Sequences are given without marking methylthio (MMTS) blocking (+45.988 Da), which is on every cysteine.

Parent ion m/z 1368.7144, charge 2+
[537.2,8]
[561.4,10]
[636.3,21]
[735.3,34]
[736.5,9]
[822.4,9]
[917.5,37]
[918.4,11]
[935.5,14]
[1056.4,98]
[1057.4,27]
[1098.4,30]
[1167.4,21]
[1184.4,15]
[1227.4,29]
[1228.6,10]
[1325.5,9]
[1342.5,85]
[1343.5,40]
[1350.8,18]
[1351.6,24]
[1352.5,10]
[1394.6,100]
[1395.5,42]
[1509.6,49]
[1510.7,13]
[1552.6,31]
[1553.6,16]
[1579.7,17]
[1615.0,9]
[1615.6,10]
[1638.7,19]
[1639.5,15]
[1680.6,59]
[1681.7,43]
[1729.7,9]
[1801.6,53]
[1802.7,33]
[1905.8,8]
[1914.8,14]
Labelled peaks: y10 = 1056.4; y11 +Q = 1184.4; y13 +PI = 1394.6; y14 +D = 1509.6; y15 +E = 1638.7; y16 +Y = 1801.6; y17 +L = 1914.8; b5 = 537.2; b6 +V = 636.3; b7 +V = 735.3; b8 +S = 822.4; b9 +L = 935.5; b10 +Y = 1098.4; b11 +E = 1227.4; b12 +D = 1342.5; b14 +PI = 1552.6; b15 +Q = 1680.6; b17 +PQ = 1905.8; y11-NH3 = 1167.4; b12-NH3 = 1325.5; b7 isotope = 736.5; y10 isotope = 1057.4; b11 isotope = 1228.6; b12 isotope = 1343.5; y13 isotope = 1395.5; y14 isotope = 1510.7; b14 isotope = 1553.6; y15 isotope = 1639.5; b15 isotope = 1681.7; y16 isotope = 1802.7
Best match: THQAVVVSLYEDPIQPQQAASVVEK
Certainty: 99%
Other candidates: none
Mods: none
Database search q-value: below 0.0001
Taxon: Bemisia tabaci
Neutral mass: 2735.414 Da
Residues the ladder does not order: T1-V5, P13-I14, P16-Q17, Q18-K25

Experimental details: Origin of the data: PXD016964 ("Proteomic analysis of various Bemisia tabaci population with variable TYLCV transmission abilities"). The sample was taken from Bemisia tabaci. Conditions of this sample: material: whole adult insects; medium: cotton seedlings. The digesting enzyme was trypsin. Instrument used: LTQ Orbitrap Velos. The fragment scans are low resolution (about ±0.5 m/z).